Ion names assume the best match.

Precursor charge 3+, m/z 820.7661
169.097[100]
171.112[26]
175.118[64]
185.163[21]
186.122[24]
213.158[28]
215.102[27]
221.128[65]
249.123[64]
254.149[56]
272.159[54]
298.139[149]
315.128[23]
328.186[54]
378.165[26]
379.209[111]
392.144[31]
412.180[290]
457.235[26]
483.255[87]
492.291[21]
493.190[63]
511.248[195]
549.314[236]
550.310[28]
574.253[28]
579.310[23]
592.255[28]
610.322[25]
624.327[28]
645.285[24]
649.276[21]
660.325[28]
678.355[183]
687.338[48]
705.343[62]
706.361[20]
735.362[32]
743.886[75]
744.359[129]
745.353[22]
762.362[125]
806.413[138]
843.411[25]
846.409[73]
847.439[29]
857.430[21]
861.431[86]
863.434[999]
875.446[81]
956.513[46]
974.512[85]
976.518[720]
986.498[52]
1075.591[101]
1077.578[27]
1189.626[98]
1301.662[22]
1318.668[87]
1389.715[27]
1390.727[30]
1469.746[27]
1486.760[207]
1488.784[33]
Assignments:
169.097,internal-PA
171.112,b2
175.118,y1
185.163,internal-VL-CO
213.158,internal-VL
215.102,internal-DV
221.128,internal-TF-CO
249.123,internal-TF
254.149,b3-H2O
272.159,b3
298.139,internal-PAE
315.128,internal-AEN
328.186,internal-DVL
378.165,internal-TFE
379.209,y3
392.144,internal-FED
412.180,internal-PAEN
492.291,y4
493.190,internal-TFED
511.248,internal-PAENV
549.314,y5
645.285,b6-H2O
678.355,y6
735.362,y14-NH3++
743.886,y14++
744.359,b7-H2O
762.362,b7
806.413,y7
846.409,y8-NH3
857.430,b8-H2O
863.434,y8
875.446,b8
956.513,b9-H2O
974.512,b9
976.518,y9
1075.591,y10
1189.626,y11
1318.668,y12
1389.715,y13
1390.727,y13 13C
1469.746,y14-NH3
1486.760,y14
Interpretation: GITFEDVLVPAENVLGQEGLGFR
Estimated probability: 0.99
Modified residues: none | Calculated monoisotopic mass: 2459.2696 Da | Precursor mass error: +2.8 ppm | Backbone bonds with an ion: 17 of 22 | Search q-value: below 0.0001 | Protein: Medium-chain specific acyl-CoA dehydrogenase, mitochondrial (MEDL_58753, A0A8S3UN61) | Organism: Mytilus edulis | Order not shown by the fragments: G1-I2, F4-V7, G21-F22

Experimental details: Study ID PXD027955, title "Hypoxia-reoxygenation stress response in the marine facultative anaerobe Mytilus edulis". Derived from Mytilus edulis. Sample details: material: digestive gland mitochondria; extract: phosphoprotein enrichment; treatment: hypoxia-reoxygenation (10 min anoxia, 15 min reoxygenation). The proteins had been digested by trypsin. MS used: Q Exactive.